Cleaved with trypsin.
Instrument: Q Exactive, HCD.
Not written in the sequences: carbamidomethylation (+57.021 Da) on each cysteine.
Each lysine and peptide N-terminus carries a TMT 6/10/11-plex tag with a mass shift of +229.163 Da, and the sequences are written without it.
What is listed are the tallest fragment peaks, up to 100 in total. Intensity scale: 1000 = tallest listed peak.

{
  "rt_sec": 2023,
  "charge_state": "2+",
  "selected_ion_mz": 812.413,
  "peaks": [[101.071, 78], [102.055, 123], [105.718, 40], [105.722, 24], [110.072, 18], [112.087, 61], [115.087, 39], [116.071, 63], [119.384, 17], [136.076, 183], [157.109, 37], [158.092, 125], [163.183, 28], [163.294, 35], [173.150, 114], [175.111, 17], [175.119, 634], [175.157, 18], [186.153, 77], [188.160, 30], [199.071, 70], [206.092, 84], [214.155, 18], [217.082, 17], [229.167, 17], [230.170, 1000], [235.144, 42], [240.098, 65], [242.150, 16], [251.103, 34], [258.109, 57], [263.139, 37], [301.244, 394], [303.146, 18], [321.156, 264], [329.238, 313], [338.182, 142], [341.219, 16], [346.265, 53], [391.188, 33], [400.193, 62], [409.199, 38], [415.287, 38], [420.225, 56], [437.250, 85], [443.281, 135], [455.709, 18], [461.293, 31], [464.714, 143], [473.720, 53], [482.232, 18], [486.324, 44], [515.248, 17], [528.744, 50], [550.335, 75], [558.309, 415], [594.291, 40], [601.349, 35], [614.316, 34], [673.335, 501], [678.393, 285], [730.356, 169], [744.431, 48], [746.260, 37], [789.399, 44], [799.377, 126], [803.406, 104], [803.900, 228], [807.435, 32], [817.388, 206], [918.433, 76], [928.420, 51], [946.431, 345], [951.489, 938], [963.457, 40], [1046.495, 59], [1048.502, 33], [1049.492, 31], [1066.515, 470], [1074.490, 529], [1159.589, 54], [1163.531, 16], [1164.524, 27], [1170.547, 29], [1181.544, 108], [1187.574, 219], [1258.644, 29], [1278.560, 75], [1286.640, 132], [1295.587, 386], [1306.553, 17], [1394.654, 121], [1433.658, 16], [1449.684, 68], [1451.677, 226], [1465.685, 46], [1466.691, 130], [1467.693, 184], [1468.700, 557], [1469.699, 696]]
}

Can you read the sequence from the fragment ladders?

Taking the precursor at m/z 812.413 with its charge of 2+, we get a neutral mass of 1622.811 Da.

y series read C-terminus first; origin at water plus a proton (19.018):
y1 175.119: +156.101 = R
y2 338.182: +163.063 = Y
y3 437.250: +99.068 = V
y4 550.335: +113.085 = L/I
y5 678.393: +128.058 = Q
y6 807.435: +129.042 = E
y8 951.489: +144.054 = possibly G + S (order not shown)
y9 1066.515: +115.026 = D
y10 1181.544: +115.029 = D
y11 1295.587: +114.043 = N
Remainder from the last y ion to MH+: 328.23 = V with the terminal +229.16

b ions, from the N-terminus, starting at a proton (1.007):
b1 329.238: +328.231 = V with the terminal +229.16
b2 443.281: +114.043 = N
b3 558.309: +115.028 = D
b4 673.335: +115.026 = D
b5 730.356: +57.021 = G
b6 817.388: +87.032 = S
b7 946.431: +129.043 = E
b8 1074.490: +128.059 = Q
b9 1187.574: +113.084 = L/I
b10 1286.640: +99.066 = V
Delta (MH+ - H2O - last b): 319.17 = possibly R + Y (order not shown)

The peptide comes out as VNDDGSEQLVYR, calculated mass 1622.810 Da. These steps cannot tell L from I.

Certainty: 99%
Explained peaks:
- 101.071: imm. Q
- 102.055: imm. E
- 112.087: imm. R-NH3
- 136.076: imm. Y
- 157.109: y1-H2O
- 158.092: y1-NH3
- 175.119: y1
- 199.071: internal SE-H2O
- 214.155: internal QL-CO
- 217.082: internal SE
- 230.170: whole tag
- 235.144: internal VY-CO
- 240.098: internal EQ-H2O
- 242.150: internal QL
- 258.109: internal EQ
- 263.139: internal VY
- 301.244: a1
- 321.156: y2-NH3
- 329.238: b1
- 338.182: y2
- 341.219: internal QLV
- 415.287: a2
- 420.225: y3-NH3
- 437.250: y3
- 443.281: b2
- 550.335: y4
- 558.309: b3
- 673.335: b4
- 678.393: y5
- 730.356: b5
- 789.399: a6
- 799.377: b6-H2O
- 803.406: p-H2O^2
- 803.900: p-NH3^2
- 807.435: y6
- 817.388: b6
- 918.433: a7
- 928.420: b7-H2O
- 946.431: b7
- 951.489: y8
- 1046.495: a8
- 1048.502: y9-H2O
- 1049.492: y9-NH3
- 1066.515: y9
- 1074.490: b8
- 1163.531: y10-H2O
- 1164.524: y10-NH3
- 1170.547: b9-NH3
- 1181.544: y10
- 1187.574: b9
- 1258.644: a10
- 1278.560: y11-NH3
- 1286.640: b10
- 1295.587: y11